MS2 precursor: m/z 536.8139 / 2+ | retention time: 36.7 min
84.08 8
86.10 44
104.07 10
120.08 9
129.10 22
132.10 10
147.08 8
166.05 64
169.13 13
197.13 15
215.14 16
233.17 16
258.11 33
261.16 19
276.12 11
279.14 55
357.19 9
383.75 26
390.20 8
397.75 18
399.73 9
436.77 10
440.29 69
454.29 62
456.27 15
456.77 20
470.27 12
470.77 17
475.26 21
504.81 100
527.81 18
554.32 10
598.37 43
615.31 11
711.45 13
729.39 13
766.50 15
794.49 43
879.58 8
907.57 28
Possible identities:
  AERIKPVLM(ox) | 0.99
PTMs: oxidation on M9 | Molecular formula: C47H85N13O13S | Calculated mass: 1071.6111 Da | Precursor mass error: +2.0 ppm | Intensity explained: 63% | Species: Homo sapiens | Precursor neutral mass: 1071.613 Da | Order taken from the database: A1-E2, P6-V7
Peak assignments:
84.08 8 immonium K-NH3
86.10 44 immonium L/I
104.07 10 none
120.08 9 none
129.10 22 none
132.10 10 none
147.08 8 none
166.05 64 y_1
169.13 13 internal PV-CO
197.13 15 internal PV
215.14 16 y_2-CH4SO
233.17 16 none
258.11 33 none
261.16 19 none
276.12 11 none
279.14 55 y_2
357.19 9 b_3
383.75 26 none
390.20 8 none
397.75 18 b_7++
399.73 9 none
436.77 10 y_7++
440.29 69 none
454.29 62 b_8++
456.27 15 none
456.77 20 none
470.27 12 b_4
470.77 17 none
475.26 21 y_4
504.81 100 prec-CH4SO++
527.81 18 prec-H2O++
554.32 10 none
598.37 43 b_5
615.31 11 none
711.45 13 none
729.39 13 none
766.50 15 a_7
794.49 43 b_7
879.58 8 a_8
907.57 28 b_8

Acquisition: Biological source: Homo sapiens. Peptides analyzed as is, no protease digest. The spectra come from Q Exactive, and fragmentation was by HCD.